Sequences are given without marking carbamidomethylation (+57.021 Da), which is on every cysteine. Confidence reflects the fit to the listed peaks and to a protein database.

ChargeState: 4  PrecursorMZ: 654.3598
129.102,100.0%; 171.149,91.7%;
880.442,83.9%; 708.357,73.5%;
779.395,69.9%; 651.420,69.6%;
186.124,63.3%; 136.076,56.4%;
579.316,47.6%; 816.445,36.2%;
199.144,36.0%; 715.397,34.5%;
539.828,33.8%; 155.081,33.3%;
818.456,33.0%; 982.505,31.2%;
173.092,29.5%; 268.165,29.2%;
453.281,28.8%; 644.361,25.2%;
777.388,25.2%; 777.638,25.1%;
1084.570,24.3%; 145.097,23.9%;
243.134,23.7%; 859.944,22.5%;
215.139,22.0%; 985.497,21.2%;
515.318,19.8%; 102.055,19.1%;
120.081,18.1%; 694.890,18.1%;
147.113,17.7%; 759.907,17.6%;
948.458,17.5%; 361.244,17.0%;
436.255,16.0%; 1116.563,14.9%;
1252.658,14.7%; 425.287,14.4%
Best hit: VVGKPGIPTGPIKFDEVTAEAM[Oxidation]TLK [highly likely, 90%]
PTMs: oxidation on M22
Molecular formula: C118H196N28O36S
Theoretical neutral mass: 2613.4088 Da
Mass error: +0.5 ppm
Explained intensity: 73%
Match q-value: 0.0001
Species: Homo sapiens
Order taken from the database: G3-I7, P8-E16, A21-M22, T23-L24
Assigned peaks:
129.102,100.0% "y1-H2O"; 171.149,91.7% "a2";
880.442,83.9% "y8"; 708.357,73.5% "y6";
779.395,69.9% "y7"; 651.420,69.6% "b7";
186.124,63.3% "int. GK"; 136.076,56.4% "?";
579.316,47.6% "y5"; 816.445,36.2% "y8-CH4SO";
199.144,36.0% "b2"; 715.397,34.5% "y7-CH4SO";
539.828,33.8% "?"; 155.081,33.3% "int. PG";
818.456,33.0% "b16^2+"; 982.505,31.2% "y18^2+";
173.092,29.5% "int. TA"; 268.165,29.2% "int. PGI";
453.281,28.8% "?"; 644.361,25.2% "y6-CH4SO";
777.388,25.2% "?"; 777.638,25.1% "?";
1084.570,24.3% "?"; 145.097,23.9% "int. TA-CO";
243.134,23.7% "?"; 859.944,22.5% "?";
215.139,22.0% "int. TL"; 985.497,21.2% "?";
515.318,19.8% "y5-CH4SO"; 102.055,19.1% "imm(E)";
120.081,18.1% "imm(F)"; 694.890,18.1% "?";
147.113,17.7% "y1"; 759.907,17.6% "?";
948.458,17.5% "?"; 361.244,17.0% "y3";
436.255,16.0% "?"; 1116.563,14.9% "?";
1252.658,14.7% "?"; 425.287,14.4% "?"

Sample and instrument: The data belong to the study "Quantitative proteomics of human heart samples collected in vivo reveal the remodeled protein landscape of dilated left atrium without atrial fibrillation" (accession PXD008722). Species sampled: Homo sapiens. Conditions of this sample: material: right atrium biopsy; clinical group: mitral valve regurgitation; fraction: 4. Proteins were proteolysed with trypsin. MS instrument: Q Exactive | fragmentation: HCD.